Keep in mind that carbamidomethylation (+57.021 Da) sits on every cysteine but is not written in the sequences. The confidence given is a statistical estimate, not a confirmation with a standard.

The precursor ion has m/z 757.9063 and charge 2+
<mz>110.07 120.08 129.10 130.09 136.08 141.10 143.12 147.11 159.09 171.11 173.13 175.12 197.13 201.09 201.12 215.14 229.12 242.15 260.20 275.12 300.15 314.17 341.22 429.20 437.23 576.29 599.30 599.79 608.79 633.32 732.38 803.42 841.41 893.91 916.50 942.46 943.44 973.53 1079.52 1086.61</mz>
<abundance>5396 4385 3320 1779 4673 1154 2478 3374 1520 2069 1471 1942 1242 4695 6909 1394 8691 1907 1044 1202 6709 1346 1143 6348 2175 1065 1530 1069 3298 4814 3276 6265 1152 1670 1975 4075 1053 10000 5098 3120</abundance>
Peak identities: y10 at 973.53, b2 at 229.12, a2 at 201.12, b3 at 300.15, b4 at 429.20, y8 at 803.42, y6 at 633.32, internal AE at 201.09, y1 at 147.11, y1-H2O at 129.10, y7 at 732.38, y11 at 1086.61, internal IG-CO at 143.12, internal IG at 171.11, y9 at 916.50, internal GIA at 242.15, y1-NH3 at 130.09, b6 at 599.30, internal LAE at 314.17, internal GIAV at 341.22, y5 at 576.29, y2 at 260.20
What it could be: {"DLAEIGIAVGSNDIK": "confident"}
Chemical formula: C65H111N17O24 | Precursor mass error: -0.5 ppm | Source protein: Kinesin heavy chain (KIF5B, A0A671YIP5) | Location: 563-577 | Precursor neutral mass: 1513.798 Da | Order not shown by the fragments: D1-L2, S11-D13

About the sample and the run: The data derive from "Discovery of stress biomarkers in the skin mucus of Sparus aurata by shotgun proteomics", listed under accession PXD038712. Organism(s): Sparus aurata. The protease used was trypsin. Recorded on Q Exactive.